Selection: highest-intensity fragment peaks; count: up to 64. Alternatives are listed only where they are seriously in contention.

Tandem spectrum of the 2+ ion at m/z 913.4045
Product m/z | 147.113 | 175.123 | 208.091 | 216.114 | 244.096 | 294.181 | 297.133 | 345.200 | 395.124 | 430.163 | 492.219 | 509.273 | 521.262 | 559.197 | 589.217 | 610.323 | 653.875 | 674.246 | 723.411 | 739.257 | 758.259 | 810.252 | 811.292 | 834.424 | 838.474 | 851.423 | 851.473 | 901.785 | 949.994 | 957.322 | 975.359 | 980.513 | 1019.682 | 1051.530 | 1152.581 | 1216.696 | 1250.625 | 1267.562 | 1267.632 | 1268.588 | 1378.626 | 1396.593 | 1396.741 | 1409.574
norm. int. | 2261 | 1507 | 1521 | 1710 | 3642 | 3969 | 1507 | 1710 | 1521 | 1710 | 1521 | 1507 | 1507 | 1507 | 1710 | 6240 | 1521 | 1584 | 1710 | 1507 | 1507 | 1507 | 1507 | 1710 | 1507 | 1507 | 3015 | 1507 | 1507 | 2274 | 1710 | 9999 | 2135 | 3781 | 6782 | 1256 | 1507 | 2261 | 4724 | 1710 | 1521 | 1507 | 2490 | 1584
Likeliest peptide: ENADEDTAEQITQSFK (confidence 99%)
Formula: C75H116N20O33
Mass error: -3.8 ppm
Share of listed intensity explained: 56%
Backbone bonds with an ion: 12 of 15
Neutral mass: 1824.794 Da
Annotated peaks: 147.113 = y1, 294.181 = y2, 509.273 = y4, 610.323 = y5, 723.411 = y6, 851.473 = y7, 980.513 = y8, 1051.530 = y9, 1152.581 = y10, 1267.632 = y11, 244.096 = b2, 430.163 = b4, 559.197 = b5, 975.359 = b9, 834.424 = y7-NH3, 1378.626 = y12-H2O, 758.259 = b7-NH3

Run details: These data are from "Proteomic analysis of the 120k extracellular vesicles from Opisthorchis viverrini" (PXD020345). The biological source of the sample is Opisthorchis viverrini. The sample: material: 120k extracellular vesicles from adult worm excretory/secretory products; medium: RPMI 1640 with 1% glucose; extract: surface peptides (trypsin shaving). The proteins had been digested by trypsin. Instrument used: TripleTOF 6600.